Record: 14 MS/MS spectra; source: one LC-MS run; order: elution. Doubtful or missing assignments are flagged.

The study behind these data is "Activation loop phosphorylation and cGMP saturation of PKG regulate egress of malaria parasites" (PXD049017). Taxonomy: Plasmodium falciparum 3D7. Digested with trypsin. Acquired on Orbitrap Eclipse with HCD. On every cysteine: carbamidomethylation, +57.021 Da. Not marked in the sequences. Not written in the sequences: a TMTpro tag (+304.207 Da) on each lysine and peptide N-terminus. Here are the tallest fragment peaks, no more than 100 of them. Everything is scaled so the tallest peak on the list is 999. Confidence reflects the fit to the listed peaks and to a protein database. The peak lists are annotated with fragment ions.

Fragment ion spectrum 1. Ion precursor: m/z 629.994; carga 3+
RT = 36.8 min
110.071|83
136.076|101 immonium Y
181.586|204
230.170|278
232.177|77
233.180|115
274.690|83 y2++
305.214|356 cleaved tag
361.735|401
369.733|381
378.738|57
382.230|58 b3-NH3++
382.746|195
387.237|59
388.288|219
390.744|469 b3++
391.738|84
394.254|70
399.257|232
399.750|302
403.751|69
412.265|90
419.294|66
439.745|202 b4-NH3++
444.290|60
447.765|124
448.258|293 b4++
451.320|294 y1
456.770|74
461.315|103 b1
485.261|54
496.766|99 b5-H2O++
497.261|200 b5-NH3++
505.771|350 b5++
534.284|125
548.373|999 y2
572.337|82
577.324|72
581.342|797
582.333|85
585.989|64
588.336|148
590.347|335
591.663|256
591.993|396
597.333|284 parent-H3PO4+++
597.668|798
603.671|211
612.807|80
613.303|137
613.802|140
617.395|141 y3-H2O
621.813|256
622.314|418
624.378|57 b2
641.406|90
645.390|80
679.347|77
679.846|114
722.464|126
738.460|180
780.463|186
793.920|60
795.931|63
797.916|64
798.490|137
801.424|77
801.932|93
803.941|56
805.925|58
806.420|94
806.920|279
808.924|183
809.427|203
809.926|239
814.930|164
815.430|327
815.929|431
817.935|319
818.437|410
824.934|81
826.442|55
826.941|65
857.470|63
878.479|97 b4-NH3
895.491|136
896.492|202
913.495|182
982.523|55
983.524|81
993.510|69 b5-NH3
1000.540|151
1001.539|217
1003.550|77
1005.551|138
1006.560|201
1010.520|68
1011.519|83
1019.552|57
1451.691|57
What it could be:
1) RYRN[Deamidated]DY[Phospho]SPK (confidence 55%)

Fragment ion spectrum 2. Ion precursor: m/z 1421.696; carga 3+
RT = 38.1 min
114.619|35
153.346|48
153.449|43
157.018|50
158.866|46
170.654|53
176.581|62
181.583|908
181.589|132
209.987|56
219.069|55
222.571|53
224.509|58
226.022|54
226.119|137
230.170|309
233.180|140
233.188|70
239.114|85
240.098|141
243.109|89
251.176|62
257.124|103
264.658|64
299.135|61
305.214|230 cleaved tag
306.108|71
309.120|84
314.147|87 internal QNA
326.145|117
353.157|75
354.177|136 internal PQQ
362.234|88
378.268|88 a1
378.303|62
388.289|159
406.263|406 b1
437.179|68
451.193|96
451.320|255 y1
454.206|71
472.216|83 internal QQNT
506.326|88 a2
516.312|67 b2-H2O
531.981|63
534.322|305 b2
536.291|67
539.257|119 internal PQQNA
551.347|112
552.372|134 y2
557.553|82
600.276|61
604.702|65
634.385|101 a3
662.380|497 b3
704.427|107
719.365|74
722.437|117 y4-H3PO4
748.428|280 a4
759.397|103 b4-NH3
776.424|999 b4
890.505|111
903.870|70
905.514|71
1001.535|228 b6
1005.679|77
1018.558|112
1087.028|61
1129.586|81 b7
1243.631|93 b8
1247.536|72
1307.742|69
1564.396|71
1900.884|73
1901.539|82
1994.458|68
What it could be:
1) TQQNPQQNAQQNTQQNTQQQS[Phospho]TTKST[Phospho]TK at M+1 (confidence 15%)
2) TQQNPQQNAQQNTQQNTQQQS[Phospho]TTKS[Phospho]TTK at M+1 (confidence 15%)
3) TQQNPQQNAQQNTQQNTQQQST[Phospho]TKST[Phospho]TK at M+1 (confidence 5%)
4) TQQNPQQNAQQNTQQNTQQQSTT[Phospho]KST[Phospho]TK at M+1 (confidence 5%)
The peaks do not settle the modification site.

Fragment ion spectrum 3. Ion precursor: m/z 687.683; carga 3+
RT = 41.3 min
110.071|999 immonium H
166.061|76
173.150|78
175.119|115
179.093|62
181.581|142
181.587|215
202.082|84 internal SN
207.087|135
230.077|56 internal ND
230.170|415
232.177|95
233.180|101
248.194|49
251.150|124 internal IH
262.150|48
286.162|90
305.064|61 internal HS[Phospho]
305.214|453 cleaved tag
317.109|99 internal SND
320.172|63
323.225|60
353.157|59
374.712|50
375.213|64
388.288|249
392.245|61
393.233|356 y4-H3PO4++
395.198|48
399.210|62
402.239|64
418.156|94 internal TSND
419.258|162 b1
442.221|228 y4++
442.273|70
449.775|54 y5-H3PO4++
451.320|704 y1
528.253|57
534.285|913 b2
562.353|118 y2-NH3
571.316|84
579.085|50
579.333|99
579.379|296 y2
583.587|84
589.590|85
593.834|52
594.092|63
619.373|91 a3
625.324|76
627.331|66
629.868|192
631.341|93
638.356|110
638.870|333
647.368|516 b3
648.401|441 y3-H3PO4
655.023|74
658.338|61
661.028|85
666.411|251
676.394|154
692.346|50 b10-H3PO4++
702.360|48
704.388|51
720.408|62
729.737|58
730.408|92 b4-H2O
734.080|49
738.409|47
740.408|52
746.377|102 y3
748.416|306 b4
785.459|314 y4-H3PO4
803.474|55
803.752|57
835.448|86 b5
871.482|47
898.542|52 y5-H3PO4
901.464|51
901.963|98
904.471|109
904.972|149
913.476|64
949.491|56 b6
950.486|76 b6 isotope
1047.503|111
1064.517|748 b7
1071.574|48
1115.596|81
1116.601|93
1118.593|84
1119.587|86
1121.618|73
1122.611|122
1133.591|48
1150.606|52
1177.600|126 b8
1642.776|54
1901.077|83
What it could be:
1) NDITSNDIHS[Phospho]QK at M+1 (confidence 99%)
Formula: C71[13C]14H141N20[15N]4O32P
Intensity explained: 55%

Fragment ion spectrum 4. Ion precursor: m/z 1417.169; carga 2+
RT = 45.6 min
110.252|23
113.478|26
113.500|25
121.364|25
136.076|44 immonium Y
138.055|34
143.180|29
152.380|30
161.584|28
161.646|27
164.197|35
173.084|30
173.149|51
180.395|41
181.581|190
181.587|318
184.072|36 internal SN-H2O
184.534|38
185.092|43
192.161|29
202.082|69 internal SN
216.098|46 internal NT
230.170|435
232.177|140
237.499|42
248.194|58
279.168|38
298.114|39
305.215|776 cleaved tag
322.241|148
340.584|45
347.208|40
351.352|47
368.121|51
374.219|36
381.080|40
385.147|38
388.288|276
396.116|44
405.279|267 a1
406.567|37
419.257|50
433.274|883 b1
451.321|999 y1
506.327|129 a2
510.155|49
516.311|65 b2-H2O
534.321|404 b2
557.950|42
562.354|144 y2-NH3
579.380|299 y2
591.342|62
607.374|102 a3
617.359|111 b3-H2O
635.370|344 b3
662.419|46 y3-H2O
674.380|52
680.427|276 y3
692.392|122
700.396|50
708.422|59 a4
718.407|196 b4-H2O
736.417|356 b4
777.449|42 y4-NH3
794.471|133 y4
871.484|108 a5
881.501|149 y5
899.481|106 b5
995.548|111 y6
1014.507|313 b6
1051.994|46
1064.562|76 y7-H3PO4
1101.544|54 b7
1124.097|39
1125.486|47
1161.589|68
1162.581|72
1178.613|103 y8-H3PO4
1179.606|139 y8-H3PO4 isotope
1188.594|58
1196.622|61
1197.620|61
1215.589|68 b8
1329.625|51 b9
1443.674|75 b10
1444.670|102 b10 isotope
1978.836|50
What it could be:
1) QTTTYDSNNNINS[Phospho]NSNTQK at M+1 (confidence 98%)
Formula: C100[13C]14H185N30[15N]4O47P
Intensity explained: 68%

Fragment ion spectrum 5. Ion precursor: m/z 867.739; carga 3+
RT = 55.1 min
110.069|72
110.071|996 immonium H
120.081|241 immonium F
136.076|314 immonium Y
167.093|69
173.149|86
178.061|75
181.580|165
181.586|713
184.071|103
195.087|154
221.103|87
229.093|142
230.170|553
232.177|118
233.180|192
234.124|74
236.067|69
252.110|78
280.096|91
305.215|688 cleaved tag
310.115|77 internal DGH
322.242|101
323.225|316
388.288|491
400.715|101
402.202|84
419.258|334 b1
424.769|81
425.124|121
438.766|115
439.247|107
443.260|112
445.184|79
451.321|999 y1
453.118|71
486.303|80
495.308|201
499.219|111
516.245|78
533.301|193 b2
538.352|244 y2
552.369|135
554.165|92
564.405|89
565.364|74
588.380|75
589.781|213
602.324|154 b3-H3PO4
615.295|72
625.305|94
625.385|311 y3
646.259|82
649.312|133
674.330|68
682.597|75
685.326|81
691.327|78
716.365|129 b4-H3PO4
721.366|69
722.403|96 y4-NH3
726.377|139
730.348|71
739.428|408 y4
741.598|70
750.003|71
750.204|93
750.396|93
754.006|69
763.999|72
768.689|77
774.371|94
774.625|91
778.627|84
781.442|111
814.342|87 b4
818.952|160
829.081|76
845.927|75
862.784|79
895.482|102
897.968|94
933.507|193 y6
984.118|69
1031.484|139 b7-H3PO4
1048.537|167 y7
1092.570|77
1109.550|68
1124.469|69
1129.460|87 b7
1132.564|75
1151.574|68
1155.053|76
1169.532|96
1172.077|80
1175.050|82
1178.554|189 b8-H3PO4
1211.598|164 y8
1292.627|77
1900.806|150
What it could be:
1) NNS[Phospho]NSNNFIYDGHNSSK at M+1 (confidence 95%)
Formula: C94[13C]14H165N28[15N]4O40P
Intensity explained: 40%

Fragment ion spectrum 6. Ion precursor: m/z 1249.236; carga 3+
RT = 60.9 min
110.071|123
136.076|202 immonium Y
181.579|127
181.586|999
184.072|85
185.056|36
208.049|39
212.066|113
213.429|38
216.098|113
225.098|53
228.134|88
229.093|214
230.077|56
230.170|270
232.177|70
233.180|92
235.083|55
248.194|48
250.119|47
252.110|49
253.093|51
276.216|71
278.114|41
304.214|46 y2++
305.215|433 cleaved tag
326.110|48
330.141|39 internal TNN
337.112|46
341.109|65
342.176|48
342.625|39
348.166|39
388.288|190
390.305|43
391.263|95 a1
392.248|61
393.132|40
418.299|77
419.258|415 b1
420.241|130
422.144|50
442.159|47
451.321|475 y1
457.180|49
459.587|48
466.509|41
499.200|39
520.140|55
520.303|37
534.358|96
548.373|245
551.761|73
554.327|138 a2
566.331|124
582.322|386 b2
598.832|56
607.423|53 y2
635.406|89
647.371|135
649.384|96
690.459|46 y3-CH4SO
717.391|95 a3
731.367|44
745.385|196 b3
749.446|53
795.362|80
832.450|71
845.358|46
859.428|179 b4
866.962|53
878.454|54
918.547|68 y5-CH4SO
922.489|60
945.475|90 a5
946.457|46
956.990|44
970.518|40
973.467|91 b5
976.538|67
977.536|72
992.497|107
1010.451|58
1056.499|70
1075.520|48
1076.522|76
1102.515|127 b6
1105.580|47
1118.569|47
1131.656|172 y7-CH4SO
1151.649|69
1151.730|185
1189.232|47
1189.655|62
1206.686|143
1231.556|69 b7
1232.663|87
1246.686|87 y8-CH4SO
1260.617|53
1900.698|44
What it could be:
1) NYYNNEETNNYQS[Phospho]SNTIDNVNNM[Oxidation]RK at M+2 (confidence 25%)
2) NYYNNEET[Phospho]NNYQSSNTIDNVNNM[Oxidation]RK at M+2 (confidence 25%)
3) NYYNNEETNNYQSS[Phospho]NTIDNVNNM[Oxidation]RK at M+2 (confidence 20%)
4) NYYNNEETNNY[Phospho]QSSNTIDNVNNM[Oxidation]RK at M+2 (confidence 5%)
The peaks do not settle the modification site.

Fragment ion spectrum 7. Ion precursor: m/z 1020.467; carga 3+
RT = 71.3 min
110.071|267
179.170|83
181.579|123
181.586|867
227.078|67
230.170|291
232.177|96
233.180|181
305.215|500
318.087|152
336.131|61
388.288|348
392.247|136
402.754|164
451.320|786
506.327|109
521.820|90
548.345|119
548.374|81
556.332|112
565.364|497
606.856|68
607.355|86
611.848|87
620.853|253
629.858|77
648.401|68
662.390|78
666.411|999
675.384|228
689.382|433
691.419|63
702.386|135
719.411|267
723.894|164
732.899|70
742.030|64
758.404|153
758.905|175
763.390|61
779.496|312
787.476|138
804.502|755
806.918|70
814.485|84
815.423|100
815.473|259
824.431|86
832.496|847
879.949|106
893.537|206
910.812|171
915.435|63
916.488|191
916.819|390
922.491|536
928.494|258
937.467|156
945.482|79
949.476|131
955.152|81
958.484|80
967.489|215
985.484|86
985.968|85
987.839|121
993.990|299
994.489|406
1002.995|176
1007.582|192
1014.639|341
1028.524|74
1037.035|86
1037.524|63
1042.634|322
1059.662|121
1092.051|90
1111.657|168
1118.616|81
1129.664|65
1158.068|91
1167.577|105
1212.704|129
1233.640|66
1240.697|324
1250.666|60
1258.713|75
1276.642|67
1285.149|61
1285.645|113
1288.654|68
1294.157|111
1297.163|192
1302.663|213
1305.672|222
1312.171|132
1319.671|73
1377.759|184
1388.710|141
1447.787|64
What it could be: no confident match

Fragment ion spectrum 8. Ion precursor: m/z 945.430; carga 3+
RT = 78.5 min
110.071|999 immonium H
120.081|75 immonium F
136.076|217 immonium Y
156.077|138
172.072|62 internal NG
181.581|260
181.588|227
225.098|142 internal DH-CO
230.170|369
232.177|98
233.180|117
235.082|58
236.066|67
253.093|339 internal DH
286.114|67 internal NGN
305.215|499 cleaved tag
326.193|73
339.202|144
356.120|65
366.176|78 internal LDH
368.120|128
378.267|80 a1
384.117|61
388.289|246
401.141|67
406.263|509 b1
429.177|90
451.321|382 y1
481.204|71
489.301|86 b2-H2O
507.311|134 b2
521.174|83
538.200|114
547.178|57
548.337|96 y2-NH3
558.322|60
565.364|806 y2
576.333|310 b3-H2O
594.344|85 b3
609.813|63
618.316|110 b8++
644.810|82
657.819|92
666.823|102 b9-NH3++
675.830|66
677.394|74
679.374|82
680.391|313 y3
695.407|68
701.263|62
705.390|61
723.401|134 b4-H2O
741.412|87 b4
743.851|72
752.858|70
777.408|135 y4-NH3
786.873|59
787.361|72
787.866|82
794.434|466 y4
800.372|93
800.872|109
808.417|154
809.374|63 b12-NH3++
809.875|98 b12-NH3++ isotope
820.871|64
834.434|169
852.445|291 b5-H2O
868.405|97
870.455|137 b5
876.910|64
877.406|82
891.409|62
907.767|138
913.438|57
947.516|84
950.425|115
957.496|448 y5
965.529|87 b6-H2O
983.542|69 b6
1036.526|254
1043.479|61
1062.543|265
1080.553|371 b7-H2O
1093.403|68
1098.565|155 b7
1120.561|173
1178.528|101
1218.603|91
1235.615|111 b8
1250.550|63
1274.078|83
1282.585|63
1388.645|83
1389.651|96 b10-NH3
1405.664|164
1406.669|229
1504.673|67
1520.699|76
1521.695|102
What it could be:
1) TTSFELDHNGNNY[Phospho]YNDNK (confidence 70%)
2) TTS[Phospho]FELDHNGNNYYNDNK (confidence 25%)
The peaks do not settle the modification site.

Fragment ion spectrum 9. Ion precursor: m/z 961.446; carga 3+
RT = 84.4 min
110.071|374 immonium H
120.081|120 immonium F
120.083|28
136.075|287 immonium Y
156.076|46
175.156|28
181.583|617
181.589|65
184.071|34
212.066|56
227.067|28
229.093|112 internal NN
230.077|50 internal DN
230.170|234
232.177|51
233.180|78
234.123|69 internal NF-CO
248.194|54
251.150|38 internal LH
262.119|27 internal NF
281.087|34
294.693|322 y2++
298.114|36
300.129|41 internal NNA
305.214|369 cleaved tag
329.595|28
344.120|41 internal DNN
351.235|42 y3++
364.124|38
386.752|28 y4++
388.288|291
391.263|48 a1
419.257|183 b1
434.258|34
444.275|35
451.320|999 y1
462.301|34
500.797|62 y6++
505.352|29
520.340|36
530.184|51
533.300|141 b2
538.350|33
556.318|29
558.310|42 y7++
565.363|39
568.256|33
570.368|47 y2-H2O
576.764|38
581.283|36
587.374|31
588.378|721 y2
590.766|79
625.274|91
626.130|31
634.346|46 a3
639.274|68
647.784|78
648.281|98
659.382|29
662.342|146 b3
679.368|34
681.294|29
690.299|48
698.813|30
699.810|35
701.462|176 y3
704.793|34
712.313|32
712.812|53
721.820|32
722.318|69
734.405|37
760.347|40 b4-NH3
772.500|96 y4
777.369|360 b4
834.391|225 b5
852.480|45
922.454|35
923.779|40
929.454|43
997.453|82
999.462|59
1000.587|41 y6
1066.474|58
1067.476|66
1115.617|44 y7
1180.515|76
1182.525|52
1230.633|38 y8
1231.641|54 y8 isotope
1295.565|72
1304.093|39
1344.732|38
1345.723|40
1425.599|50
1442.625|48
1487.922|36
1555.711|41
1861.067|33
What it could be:
1) NNEN[Deamidated]GY[Phospho]SNNFLDDNNALHK (confidence 90%)
Formula: C107[13C]14H183N30[15N]4O45P
Intensity explained: 57%

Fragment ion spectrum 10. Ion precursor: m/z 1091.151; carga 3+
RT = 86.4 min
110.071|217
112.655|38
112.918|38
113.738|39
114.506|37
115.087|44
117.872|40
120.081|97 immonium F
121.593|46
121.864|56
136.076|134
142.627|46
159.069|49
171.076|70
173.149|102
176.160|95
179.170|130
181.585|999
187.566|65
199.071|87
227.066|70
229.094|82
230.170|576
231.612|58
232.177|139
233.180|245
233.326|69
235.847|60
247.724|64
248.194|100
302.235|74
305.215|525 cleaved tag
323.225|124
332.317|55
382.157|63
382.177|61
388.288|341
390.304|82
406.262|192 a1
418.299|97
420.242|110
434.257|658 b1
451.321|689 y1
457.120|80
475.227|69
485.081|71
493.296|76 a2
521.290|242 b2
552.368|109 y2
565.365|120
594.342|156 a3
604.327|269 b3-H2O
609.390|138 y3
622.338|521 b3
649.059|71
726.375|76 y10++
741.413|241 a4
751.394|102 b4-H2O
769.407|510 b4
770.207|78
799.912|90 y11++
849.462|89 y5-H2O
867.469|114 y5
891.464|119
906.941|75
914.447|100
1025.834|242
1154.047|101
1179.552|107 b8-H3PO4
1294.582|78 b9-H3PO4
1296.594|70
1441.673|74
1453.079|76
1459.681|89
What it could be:
1) ESTFPS[Phospho]EDDVT[Phospho]FRQNADEEGTK at M+1 (confidence 98%)
Formula: C120[13C]14H208N30[15N]4O56P2
Intensity explained: 45%

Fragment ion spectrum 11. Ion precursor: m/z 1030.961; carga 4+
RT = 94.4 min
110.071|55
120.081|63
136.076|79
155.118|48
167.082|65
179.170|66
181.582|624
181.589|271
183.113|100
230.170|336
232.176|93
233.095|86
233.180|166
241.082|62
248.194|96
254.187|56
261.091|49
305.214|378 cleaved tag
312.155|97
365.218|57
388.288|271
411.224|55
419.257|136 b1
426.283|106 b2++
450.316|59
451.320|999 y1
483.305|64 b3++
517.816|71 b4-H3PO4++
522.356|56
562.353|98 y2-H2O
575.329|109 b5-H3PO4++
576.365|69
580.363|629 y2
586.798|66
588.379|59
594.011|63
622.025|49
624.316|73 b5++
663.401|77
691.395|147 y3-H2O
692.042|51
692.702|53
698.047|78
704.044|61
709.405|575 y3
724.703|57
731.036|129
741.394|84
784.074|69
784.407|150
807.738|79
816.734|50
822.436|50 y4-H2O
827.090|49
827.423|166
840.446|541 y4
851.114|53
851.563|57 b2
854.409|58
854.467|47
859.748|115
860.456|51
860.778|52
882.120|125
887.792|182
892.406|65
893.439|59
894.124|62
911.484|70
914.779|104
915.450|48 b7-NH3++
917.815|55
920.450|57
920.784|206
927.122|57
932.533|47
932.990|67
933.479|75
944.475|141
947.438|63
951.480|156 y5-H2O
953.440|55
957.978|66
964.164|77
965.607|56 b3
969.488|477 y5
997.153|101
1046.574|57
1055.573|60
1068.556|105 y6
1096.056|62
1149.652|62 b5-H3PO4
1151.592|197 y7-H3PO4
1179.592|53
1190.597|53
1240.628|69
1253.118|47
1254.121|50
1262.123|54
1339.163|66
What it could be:
1) NKNS[Phospho]DKS[Phospho]ET[Phospho]NDEEEVT[Phospho]VEMEEK (confidence 98%)
Formula: C134[13C]28H270N32[15N]8O72P4S
Intensity explained: 42%

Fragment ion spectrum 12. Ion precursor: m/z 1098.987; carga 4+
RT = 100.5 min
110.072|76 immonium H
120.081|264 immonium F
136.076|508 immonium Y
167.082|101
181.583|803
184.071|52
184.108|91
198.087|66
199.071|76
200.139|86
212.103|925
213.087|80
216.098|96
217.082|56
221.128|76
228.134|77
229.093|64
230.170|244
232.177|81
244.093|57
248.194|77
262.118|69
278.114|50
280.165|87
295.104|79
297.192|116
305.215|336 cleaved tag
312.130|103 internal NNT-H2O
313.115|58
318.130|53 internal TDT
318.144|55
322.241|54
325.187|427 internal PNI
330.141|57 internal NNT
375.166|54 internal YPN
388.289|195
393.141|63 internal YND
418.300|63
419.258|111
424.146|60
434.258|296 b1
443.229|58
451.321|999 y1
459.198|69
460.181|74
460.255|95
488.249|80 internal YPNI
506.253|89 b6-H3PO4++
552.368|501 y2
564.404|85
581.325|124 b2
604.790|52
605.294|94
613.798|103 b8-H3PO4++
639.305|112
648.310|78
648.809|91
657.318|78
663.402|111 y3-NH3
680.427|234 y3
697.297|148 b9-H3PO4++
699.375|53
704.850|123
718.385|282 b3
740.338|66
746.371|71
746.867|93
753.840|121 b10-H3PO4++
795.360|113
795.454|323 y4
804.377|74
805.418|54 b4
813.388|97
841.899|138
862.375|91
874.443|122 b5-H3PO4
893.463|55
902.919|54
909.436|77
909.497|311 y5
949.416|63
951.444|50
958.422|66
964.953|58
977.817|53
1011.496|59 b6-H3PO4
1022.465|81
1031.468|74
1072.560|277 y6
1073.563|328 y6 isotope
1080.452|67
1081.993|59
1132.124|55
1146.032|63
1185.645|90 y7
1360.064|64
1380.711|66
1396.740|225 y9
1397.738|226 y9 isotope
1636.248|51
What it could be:
1) EFHSS[Phospho]HTNS[Phospho]ITNGYTDTFNNTYPNIYNDQTK at M+1 (confidence 50%)
2) EFHSSHT[Phospho]NS[Phospho]ITN[Deamidated]GYTDTFNNTYPNIYNDQTK (confidence 20%)
3) EFHS[Phospho]SHTNS[Phospho]ITNGYTDTFNNTYPNIYNDQTK at M+1 (confidence 5%)

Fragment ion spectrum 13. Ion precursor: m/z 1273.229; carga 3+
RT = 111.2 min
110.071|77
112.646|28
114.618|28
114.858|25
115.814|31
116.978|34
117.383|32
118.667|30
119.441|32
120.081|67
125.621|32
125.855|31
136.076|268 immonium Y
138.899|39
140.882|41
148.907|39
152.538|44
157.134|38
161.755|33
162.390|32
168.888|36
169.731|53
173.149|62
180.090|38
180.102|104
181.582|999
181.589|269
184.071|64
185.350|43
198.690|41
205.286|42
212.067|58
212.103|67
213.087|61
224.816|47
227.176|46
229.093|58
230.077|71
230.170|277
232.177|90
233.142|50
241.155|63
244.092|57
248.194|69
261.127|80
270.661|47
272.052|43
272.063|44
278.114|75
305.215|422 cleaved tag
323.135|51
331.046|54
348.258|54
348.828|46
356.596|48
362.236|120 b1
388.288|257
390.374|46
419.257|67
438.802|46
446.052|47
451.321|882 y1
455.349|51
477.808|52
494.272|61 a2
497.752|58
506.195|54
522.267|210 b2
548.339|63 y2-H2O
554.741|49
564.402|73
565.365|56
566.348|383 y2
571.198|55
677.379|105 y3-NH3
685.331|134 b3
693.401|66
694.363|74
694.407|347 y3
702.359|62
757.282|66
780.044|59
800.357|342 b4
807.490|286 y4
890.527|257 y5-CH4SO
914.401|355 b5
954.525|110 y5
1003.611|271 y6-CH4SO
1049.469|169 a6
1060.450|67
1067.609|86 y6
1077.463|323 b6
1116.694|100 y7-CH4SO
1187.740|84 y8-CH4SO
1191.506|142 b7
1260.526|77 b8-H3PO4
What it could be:
1) GCYDNYNS[Phospho]NNNYNDDEQTAILM[Oxidation]LQDK at M+1 (confidence 45%)
2) GCYDNYNSNNNYNDDEQT[Phospho]AILM[Oxidation]LQDK at M+1 (confidence 40%)
3) GCYDNYNSNNNY[Phospho]NDDEQTAILM[Oxidation]LQDK at M+1 (confidence 10%)
The peaks do not settle the modification site.

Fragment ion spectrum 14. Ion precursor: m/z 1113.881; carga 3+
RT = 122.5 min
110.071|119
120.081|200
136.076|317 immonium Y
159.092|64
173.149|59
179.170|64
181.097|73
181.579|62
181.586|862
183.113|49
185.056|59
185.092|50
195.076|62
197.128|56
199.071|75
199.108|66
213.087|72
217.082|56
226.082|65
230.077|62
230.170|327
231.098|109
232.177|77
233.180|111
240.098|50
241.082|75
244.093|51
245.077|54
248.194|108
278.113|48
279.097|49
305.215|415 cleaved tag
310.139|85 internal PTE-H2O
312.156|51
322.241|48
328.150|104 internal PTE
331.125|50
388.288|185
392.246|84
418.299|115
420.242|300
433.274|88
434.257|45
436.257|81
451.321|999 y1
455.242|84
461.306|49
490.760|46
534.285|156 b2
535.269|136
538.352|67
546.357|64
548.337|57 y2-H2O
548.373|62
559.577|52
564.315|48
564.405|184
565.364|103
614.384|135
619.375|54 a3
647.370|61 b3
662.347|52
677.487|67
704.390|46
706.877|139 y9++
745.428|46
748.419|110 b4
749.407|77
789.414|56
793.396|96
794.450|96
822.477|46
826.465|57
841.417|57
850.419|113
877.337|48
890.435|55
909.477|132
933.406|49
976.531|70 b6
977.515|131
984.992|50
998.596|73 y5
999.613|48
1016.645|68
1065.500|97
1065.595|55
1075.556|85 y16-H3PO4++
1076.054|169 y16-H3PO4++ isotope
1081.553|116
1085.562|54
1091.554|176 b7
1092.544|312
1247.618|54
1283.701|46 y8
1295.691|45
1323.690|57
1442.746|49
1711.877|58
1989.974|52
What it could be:
1) NDLTLDDPTELIS[Phospho]DEGNNYLRDK at M+1 (confidence 50%)
2) NDLTLDDPT[Phospho]ELISDEGNNYLRDK at M+1 (confidence 25%)
3) N[Deamidated]DLTLDDPT[Phospho]ELISDEGNNYLRDK (confidence 10%)